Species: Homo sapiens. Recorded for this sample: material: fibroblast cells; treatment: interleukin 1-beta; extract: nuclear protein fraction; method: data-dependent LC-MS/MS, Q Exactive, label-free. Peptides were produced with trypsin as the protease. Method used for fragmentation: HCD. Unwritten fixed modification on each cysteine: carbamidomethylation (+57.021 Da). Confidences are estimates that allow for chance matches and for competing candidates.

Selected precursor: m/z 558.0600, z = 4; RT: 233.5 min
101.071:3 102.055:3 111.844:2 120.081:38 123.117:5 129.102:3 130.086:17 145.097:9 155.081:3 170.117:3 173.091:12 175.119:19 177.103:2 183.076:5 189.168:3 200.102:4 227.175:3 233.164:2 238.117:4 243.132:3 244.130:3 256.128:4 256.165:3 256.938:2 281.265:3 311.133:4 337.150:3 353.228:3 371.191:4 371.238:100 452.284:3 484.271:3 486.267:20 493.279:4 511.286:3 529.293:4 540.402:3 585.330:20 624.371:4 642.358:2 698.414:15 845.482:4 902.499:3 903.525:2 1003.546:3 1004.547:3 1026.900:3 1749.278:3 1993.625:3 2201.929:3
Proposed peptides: {"ATTAALLLEAQ[Deamidated]AATGFLVDPVR": "65%", "ATTAALLLEAQAATGFLVDPVR at M+1": "25%"}
From protein: Plectin (PLEC, Q15149) | Residues: 3519-3540 | Precursor neutral mass: 2228.211 Da
Marked peaks for the first candidate: imm. E = 102.055; imm. F = 120.081; a2 = 145.097; b2-H2O = 155.081; b2 = 173.091; y1 = 175.119; internal LL = 227.175; internal LE = 243.132; internal TAA = 244.130; b3-H2O = 256.128; internal AAL = 256.165; y3-H2O = 353.228; y3 = 371.238; y4 = 486.267; y9-H2O²⁺ = 493.279; b6-H2O = 511.286; b6 = 529.293; y5 = 585.330; b7-H2O = 624.371; y6 = 698.414; y7 = 845.482; y8 = 902.499; y9 = 1003.546; y9 iso1 = 1004.547